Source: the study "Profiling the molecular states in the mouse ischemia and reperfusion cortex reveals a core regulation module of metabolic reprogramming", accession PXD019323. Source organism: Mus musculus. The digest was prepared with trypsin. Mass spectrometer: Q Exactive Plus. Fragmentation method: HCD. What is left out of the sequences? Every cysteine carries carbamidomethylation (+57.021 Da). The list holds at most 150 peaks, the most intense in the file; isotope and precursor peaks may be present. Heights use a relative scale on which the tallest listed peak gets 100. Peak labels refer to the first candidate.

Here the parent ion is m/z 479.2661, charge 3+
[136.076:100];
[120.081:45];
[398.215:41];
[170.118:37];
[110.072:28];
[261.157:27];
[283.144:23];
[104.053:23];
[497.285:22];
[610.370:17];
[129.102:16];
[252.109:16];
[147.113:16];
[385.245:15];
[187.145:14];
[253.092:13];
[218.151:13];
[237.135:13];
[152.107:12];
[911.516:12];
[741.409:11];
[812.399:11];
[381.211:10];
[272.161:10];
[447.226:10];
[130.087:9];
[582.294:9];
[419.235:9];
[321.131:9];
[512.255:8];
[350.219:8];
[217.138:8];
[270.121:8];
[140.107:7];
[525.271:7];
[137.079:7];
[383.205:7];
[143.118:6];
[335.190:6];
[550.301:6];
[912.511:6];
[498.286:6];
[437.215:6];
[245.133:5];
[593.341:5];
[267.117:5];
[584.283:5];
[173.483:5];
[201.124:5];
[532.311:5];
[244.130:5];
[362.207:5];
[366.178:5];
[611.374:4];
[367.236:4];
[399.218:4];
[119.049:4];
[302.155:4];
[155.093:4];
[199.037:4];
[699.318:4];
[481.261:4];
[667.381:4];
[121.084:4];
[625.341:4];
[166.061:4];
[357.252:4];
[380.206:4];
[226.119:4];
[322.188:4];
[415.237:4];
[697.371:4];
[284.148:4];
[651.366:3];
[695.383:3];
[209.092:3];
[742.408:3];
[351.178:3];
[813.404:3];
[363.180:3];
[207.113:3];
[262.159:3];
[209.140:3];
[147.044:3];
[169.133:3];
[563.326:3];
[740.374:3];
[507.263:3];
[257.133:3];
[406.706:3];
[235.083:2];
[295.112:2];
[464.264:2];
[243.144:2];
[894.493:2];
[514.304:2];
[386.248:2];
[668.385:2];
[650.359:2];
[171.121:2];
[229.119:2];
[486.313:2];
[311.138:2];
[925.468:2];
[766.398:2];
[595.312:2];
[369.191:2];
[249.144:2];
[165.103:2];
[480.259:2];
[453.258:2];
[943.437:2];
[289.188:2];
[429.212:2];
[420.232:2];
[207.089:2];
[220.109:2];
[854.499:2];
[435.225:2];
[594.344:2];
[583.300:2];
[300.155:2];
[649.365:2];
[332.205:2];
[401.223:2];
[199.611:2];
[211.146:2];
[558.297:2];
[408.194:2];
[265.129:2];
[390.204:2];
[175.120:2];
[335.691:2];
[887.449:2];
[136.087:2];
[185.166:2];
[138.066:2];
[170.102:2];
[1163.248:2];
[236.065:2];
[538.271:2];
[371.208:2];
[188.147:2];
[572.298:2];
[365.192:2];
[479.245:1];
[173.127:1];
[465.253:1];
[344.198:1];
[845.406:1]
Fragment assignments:
147.11  y1
261.16  y2
398.22  y3
199.61  y3++
497.29  y4
249.14  y4++
610.37  y5
741.41  y6
371.21  y6++
854.50  y7
911.52  y8
563.33  y9++
311.14  b2
525.27  b3
582.29  b4
695.38  b5
129.10  y1-H2O
130.09  y1-NH3
243.14  y2-H2O
244.13  y2-NH3
380.21  y3-H2O
593.34  y5-NH3
419.24  y7-NH3++
894.49  y8-NH3
507.26  b3-H2O
283.14  a2
667.38  a5
209.14  internal VH-CO
217.14  internal LM-CO
237.14  internal VH
245.13  internal LM
252.11  internal HN
272.16  internal K[+86.0368]G
302.16  internal GLM
344.20  internal MLV
350.22  internal LVH
351.18  internal VHN
362.21  internal FK[+86.0368]
385.25  internal K[+86.0368]GL
415.24  internal GLML
464.26  internal LVHN
481.26  internal MLVH
532.31  internal FK[+86.0368]GL
104.05  imm(M)
110.07  imm(H)
120.08  imm(F)
136.08  imm(Y)
121.08  imm(F) 13C
137.08  imm(Y) 13C
262.16  y2 13C
284.15  a2 13C
386.25  internal K[+86.0368]GL 13C
399.22  y3 13C
498.29  y4 13C
583.30  b4 13C
594.34  y5-NH3 13C
611.37  y5 13C
668.39  a5 13C
742.41  y6 13C
Putative IDs:
#1 YFK[+86.0368]GLMLVHNK (probable)
Mods: hydroxyisobutyrylation on K3; Calculated mass: 1434.7693 Da; Precursor mass error: +5.0 ppm; Explained intensity: 62%; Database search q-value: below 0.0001; Source protein: Glucosamine-6-phosphate deaminase 1 (Gnpda1, O88958); Residues: 254-264; Taxon: Mus musculus; Measured neutral mass: 1434.776 Da